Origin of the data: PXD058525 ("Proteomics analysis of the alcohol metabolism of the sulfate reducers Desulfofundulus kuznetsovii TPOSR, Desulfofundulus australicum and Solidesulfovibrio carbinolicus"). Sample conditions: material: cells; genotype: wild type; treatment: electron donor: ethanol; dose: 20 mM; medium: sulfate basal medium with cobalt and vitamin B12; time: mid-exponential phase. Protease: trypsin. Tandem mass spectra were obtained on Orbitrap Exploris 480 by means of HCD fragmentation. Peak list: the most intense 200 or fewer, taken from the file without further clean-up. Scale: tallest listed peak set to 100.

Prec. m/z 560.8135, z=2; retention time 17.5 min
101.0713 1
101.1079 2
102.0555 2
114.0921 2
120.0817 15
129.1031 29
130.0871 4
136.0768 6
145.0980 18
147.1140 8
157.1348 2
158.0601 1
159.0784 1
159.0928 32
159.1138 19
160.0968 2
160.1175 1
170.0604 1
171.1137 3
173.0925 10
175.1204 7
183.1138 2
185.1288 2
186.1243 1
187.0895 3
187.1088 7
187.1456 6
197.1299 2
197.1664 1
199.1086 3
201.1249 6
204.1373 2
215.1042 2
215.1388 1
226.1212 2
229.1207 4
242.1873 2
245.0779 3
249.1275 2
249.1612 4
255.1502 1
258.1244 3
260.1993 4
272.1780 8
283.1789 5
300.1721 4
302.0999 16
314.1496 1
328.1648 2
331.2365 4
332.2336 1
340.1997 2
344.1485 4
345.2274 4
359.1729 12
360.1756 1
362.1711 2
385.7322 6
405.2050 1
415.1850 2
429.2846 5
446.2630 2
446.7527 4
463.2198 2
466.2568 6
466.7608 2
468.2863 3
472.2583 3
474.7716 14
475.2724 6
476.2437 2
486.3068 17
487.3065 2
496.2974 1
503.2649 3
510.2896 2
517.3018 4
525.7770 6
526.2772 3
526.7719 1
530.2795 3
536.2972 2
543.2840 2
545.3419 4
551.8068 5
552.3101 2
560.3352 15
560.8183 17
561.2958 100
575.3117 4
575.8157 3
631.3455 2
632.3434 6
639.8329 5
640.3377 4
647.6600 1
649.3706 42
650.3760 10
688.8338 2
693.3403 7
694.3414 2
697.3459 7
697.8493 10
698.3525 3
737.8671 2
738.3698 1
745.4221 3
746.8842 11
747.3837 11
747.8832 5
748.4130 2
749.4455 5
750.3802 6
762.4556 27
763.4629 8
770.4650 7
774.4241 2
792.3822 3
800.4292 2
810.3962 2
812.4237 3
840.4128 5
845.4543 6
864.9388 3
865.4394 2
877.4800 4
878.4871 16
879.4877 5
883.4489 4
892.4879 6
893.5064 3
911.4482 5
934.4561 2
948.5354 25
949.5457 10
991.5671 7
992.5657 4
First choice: TAWLYGPGKK
Conf.: 99%
Molecular formula: C54H81N13O13 | Calculated mass: 1119.6077 Da | Precursor mass error: +4.3 ppm | Intensity explained: 40% | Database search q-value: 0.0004 | Observed mass: 1119.612 Da
Fragment ions: 147.1140 y1, 332.2336 y3, 429.2846 y4, 486.3068 y5, 649.3706 y6, 762.4556 y7, 948.5354 y8, 474.7716 y8 2+, 510.2896 y9 2+, 173.0925 b2, 359.1729 b3, 472.2583 b4, 129.1031 y1-H2O, 130.0871 y1-NH3, 632.3434 y6-NH3, 745.4221 y7-NH3, 466.2568 y8-NH3 2+, 145.0980 a2, 551.8068 precursor-H2O 2+, 560.8183 precursor 2+, 283.1789 internal PGK, 340.1997 internal GPGK, 101.1079 K immonium, 136.0768 Y immonium, 159.0928 W immonium, 160.0968 W immonium iso1, 360.1756 b3 iso1, 466.7608 y8-NH3 2+ iso1, 475.2724 y8 2+ iso1, 487.3065 y5 iso1, 552.3101 precursor-H2O 2+ iso1, 650.3760 y6 iso1, 763.4629 y7 iso1, 949.5457 y8 iso1
Probable second peptide in the scan: RIMEYFAPQGGVKGK (3+), giving 204.1373 y2, 530.2795 b4, 545.3419 y6, 693.3403 b5, 840.4128 b6, 911.4482 b7